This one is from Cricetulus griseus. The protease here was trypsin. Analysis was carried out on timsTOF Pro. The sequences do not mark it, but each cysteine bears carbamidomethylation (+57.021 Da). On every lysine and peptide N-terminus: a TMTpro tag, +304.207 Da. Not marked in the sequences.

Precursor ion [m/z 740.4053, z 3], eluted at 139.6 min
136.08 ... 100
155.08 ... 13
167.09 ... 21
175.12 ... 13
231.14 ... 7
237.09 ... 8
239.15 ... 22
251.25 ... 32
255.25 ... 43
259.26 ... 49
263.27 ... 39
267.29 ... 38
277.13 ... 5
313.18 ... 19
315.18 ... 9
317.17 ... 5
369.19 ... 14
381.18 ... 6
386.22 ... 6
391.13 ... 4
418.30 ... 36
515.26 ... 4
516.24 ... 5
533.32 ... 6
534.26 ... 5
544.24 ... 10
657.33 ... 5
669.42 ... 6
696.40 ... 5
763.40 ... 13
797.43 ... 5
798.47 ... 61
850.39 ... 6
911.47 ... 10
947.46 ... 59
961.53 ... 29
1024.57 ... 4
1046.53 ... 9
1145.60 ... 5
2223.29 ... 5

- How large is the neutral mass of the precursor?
  2218.194 Da, where the mass equals 3 times (m/z − 1.00728).

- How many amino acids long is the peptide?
  Length: 17 residues.

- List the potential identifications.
  LPPGEYIVVPSTFEPNR
Confidence: 99%

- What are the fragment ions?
  - y1, 175.12
- y3, 386.22
- y4, 515.26
- y8, 947.46
- y9, 1046.53
- y10, 1145.60
- b1, 418.30
- b4, 669.42
- b5, 798.47
- b6, 961.53
- y3-NH3, 369.19
- internal PG, 155.08
- internal PPGE, 381.18
- internal PPGEY, 544.24
- internal PPGEYI, 657.33
- imm(Y), 136.08

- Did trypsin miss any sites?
  No, none.

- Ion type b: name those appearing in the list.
  b1, b4, b5 and b6.

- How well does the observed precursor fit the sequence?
  Using the theoretical m/z of 740.4059, one obtains an error of -0.8 ppm.

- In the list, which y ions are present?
  y1, y3, y4, y8, y9 and y10.